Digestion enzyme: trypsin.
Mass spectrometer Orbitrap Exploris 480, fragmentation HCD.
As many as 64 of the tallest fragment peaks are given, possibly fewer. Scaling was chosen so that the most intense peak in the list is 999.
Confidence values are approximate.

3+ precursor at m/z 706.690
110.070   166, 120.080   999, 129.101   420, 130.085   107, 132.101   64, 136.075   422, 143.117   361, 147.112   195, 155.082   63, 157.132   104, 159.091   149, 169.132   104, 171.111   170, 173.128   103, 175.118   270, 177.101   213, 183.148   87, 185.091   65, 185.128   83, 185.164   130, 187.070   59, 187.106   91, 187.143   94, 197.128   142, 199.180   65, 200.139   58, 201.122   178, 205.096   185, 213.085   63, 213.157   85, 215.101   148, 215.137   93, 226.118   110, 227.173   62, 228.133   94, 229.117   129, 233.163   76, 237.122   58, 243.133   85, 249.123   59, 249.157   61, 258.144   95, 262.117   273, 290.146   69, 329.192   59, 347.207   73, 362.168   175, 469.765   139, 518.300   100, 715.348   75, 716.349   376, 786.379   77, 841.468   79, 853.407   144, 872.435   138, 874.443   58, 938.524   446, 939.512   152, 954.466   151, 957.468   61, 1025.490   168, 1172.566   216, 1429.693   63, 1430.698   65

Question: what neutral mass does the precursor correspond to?
It is 2117.048 Da, since (m/z − 1.00728) × 3 gives that value.

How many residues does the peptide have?
It contains 21 residues.

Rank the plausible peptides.
GFGISGGIGSLFATHPSIEDR
Confidence: 0.99

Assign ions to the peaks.
imm(F) (120.080), y6 (716.349), b3 (262.117), y1 (175.118), y10 (1172.566), a2 (177.101), b2 (205.096), y9 (1025.490), imm(H) (110.070), y8 (954.466), y7 (853.407), y17(2+) (872.435), GIS internal (258.144), GGI internal (228.133), y13(2+) (715.348), y2 (290.146), y13 13C (1430.698), y13 (1429.693), y19(2+) (957.468)

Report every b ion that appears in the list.
b2 and b3.

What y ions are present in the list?
y1, y2, y6, y7, y8, y9, y10, y13, y17 and y19.

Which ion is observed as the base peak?
m/z 120.080 is assigned as imm(F), that is, the immonium ion of phenylalanine.

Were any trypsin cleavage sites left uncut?
Missed cleavages: none.